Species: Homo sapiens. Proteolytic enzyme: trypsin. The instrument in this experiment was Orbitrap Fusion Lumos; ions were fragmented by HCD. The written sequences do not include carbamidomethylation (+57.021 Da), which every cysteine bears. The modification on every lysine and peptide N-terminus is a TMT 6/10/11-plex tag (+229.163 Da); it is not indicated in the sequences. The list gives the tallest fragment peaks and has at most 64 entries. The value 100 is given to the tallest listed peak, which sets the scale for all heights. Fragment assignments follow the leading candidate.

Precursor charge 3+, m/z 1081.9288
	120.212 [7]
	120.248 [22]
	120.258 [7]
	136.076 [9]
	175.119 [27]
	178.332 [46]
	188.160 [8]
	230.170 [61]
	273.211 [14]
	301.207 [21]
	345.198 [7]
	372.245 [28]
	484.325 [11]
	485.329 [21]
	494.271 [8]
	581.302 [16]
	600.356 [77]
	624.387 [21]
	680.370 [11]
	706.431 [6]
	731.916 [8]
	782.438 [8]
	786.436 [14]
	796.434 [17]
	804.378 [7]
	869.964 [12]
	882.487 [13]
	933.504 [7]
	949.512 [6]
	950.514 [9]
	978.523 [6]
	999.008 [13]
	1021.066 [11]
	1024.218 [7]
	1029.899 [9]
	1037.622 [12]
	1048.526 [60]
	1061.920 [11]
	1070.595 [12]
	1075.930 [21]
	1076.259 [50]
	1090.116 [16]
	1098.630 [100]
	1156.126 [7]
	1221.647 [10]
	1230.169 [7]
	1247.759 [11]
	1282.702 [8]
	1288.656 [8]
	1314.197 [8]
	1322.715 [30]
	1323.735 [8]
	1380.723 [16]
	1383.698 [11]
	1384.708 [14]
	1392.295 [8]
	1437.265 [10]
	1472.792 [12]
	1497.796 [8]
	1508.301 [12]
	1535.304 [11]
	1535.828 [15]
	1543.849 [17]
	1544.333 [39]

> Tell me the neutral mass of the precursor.
3242.765 Da [(m/z − 1.00728) × 3].

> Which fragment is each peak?
y(1) = 175.119, intact tag = 230.170, a(1) = 273.211, b(1) = 301.207, b(2) = 372.245, b(3) = 485.329, y(4) = 494.271, y(5) = 581.302, b(4) = 600.356, y(9)^2 = 624.387, y(6) = 680.370, b(9)^2 = 731.916, b(5) = 786.436, b(10)^2 = 796.434, b(11)^2 = 869.964, y(14)-H2O^2 = 882.487, b(6) = 933.504, b(14)^2 = 999.008, y(7) = 1037.622, b(7) = 1048.526, p-H2O^3 = 1075.930, p-NH3^3 = 1076.259, y(16)-NH3^2 = 1090.116, y(16)^2 = 1098.630, y(17)^2 = 1156.126, y(9) = 1247.759, b(17)^2 = 1282.702, y(19)-NH3^2 = 1314.197, y(19)^2 = 1322.715, b(18)-NH3^2 = 1323.735

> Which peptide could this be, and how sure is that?
  AAIDWFDGKEFSGNPIKVSFATR (confident, 99%)